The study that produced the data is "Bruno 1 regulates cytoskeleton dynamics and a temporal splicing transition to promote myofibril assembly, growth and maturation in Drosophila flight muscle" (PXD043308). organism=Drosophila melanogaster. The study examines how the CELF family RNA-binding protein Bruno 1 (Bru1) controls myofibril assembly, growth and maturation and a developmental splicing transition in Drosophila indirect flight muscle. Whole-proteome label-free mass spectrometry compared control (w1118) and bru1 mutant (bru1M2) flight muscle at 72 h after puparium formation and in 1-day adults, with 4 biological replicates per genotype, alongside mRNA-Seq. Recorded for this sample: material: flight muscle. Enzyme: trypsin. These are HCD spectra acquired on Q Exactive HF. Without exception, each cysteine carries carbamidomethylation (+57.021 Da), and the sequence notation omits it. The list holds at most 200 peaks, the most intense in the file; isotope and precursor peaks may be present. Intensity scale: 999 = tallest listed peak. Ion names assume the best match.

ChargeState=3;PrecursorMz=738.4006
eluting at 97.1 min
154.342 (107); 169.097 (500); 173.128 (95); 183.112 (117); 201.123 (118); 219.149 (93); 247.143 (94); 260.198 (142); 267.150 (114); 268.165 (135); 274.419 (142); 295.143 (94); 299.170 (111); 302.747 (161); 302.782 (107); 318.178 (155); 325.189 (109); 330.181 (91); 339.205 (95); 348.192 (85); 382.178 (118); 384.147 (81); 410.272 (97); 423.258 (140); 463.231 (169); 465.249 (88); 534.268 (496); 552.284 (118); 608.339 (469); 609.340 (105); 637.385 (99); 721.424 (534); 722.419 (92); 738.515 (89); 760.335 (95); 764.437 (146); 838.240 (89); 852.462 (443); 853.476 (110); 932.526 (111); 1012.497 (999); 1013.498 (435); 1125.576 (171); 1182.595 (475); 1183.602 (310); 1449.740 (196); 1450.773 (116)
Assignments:
  260.198 y2
  423.258 y3
  608.339 y5
  721.424 y6
  852.462 y7
  1012.497 y8
  1125.576 y9
  1182.595 y10
  1449.740 y13
  201.123 b2
  348.192 b3
  764.437 b7
  932.526 b9
  183.112 b2-18
  330.181 b3-18
  173.128 a2
  169.097 PA internal
  219.149 FV-28 internal
  247.143 FV internal
  267.150 FF-28 internal
  268.165 AVP internal
  295.143 FF internal
  299.170 LNA internal
  325.189 PAVG internal
  339.205 AVPA internal
  382.178 SFF internal
  465.249 FFVA internal
  609.340 y5 isotope
  1013.498 y8 isotope
  1183.602 y10 isotope
Suggested sequence: LSFFVAVPAVGLCMLNAYLK 99%
Chemical formula: C105H165N23O25S2 | Explained intensity: 74% | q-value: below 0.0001 | Species: Drosophila melanogaster | Order not fixed by the main ion series: L1-S2, F4-V7, P8-A9, N16-A17, L19-K20